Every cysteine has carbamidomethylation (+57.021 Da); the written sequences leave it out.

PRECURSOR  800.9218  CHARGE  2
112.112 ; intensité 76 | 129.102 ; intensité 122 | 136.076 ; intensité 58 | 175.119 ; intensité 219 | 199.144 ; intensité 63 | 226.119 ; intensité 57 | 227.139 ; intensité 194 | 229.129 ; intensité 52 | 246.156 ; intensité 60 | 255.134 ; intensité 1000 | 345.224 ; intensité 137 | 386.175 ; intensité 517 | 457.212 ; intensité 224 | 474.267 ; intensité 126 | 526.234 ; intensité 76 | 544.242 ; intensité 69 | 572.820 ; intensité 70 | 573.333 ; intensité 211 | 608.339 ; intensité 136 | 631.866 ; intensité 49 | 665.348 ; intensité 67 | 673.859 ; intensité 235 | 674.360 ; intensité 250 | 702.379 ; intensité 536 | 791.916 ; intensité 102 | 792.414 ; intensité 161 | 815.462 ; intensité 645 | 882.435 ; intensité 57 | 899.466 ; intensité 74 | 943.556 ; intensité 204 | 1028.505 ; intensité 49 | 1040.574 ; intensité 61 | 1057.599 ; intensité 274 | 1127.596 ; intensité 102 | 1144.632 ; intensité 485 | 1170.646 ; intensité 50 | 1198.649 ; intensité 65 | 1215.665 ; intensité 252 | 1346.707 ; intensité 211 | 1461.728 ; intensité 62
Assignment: [Delta:H(2)C(2)]-IDMASNKIEVEVAR
Conf.: highly likely
PTMs: an acetaldehyde adduct on the N-terminus
Theoretical neutral mass: 1599.8290 Da
Mass error: +0.0 ppm
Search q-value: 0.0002
Protein's organism: Prevotella intermedia
Measured neutral mass: 1599.829 Da
Order not shown by the fragments: none
Annotated peaks:
  175.119 y1
  246.156 y2
  345.224 y3
  474.267 y4
  573.333 y5
  702.379 y6
  815.462 y7
  943.556 y8
  1057.599 y9
  1144.632 y10
  572.820 y10^2
  1215.665 y11
  608.339 y11^2
  1346.707 y12
  673.859 y12^2
  1461.728 y13
  255.134 b2
  386.175 b3
  457.212 b4
  544.242 b5
  899.466 b8
  1028.505 b9
  229.129 y2-NH3
  1040.574 y9-NH3
  1198.649 y11-NH3
  665.348 y12-NH3^2
  526.234 b5-H2O
  882.435 b8-NH3
  112.112 a1
  227.139 a2
  791.916 p-H2O^2
  792.414 p-NH3^2
  674.360 y12^2 13C

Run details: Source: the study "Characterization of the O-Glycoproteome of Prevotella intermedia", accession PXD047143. The origin of the sample is Prevotella intermedia ATCC 25611 = DSM 20706. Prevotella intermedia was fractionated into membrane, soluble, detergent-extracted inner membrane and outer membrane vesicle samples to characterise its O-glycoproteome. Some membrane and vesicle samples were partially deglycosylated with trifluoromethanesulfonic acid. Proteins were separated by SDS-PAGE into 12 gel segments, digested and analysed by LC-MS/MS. Conditions of this sample: strain: ATCC 25611. Digestion of the proteins employed trypsin. Tandem mass spectra were obtained on Orbitrap Fusion Lumos.